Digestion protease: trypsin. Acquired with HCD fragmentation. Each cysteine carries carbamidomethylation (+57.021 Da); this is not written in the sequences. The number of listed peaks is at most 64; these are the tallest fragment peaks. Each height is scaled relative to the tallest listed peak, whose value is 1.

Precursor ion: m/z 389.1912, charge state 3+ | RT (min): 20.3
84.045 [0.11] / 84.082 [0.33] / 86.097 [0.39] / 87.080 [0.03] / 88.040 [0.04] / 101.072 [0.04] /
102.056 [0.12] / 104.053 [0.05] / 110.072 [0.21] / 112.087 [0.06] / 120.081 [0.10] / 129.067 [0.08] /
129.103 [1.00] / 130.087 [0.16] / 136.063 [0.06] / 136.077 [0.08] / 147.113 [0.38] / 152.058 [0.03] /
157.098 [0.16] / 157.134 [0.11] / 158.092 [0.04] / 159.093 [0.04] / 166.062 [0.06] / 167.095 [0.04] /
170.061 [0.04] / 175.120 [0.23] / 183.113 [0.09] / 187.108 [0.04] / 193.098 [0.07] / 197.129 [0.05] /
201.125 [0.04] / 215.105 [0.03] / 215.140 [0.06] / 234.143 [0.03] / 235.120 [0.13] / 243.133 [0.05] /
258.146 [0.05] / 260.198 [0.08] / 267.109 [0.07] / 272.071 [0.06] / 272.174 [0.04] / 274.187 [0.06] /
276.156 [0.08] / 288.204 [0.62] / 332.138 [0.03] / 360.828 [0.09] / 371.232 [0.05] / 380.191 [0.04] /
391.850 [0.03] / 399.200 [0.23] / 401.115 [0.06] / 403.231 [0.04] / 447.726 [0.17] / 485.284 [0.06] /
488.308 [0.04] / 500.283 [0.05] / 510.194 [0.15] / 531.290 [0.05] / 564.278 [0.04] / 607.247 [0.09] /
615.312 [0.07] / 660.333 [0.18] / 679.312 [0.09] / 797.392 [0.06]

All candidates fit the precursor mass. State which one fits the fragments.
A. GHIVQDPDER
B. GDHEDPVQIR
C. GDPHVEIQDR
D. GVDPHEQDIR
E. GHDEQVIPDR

Option D.

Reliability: confident, 99%
Peak assignments:
- 84.05: immonium E-H2O
- 86.10: immonium L/I
- 88.04: immonium D
- 101.07: immonium Q
- 102.06: immonium E
- 110.07: immonium H
- 112.09: immonium R-NH3
- 129.10: a(2)
- 157.10: b(2)
- 158.09: y(1)-NH3
- 175.12: y(1)
- 187.11: internal-VD-CO
- 215.11: internal-VD
- 235.12: internal-PH
- 267.11: internal-HE
- 288.20: y(2)
- 399.20: y(6)++
- 403.23: y(3)
- 447.73: y(7)++
- 510.19: internal-HEQD
- 531.29: y(4)
- 607.25: internal-PHEQD
- 660.33: y(5)
- 797.39: y(6)